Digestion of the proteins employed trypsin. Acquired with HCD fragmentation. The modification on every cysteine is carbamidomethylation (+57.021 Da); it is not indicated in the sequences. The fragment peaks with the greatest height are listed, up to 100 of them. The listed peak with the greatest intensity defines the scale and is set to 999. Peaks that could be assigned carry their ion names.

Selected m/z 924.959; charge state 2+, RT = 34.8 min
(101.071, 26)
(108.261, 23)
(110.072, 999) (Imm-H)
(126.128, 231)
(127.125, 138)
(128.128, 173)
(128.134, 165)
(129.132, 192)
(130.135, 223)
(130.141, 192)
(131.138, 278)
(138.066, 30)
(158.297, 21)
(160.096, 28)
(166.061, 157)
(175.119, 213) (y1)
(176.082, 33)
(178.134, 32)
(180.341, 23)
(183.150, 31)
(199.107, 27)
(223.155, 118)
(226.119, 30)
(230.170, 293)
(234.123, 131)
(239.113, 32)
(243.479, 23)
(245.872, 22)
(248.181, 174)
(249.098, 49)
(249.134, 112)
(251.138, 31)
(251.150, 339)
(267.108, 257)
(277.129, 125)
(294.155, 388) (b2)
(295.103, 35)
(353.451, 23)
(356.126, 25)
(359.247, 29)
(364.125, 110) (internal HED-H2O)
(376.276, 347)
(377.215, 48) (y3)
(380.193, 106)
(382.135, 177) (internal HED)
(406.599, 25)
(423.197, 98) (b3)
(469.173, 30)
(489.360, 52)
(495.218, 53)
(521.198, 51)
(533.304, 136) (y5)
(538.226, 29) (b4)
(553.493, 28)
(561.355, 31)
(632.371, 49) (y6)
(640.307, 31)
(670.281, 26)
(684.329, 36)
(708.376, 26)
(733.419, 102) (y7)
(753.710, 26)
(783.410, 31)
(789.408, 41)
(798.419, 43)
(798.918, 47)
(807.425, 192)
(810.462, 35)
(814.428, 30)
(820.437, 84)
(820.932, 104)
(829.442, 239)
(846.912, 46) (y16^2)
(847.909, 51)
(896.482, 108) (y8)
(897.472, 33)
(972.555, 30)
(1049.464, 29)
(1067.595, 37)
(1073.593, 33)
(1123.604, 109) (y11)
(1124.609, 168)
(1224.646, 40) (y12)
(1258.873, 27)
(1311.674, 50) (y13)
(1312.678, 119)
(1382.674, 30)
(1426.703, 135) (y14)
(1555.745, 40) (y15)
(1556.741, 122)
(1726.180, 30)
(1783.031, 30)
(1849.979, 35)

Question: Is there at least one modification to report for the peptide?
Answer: Yes. Present: carbamylation on the N-terminus.

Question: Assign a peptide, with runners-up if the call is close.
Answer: {"(carb)-IHEDSTGGIYTVGVTTR": "99%"}

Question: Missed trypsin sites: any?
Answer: Missed sites: 0.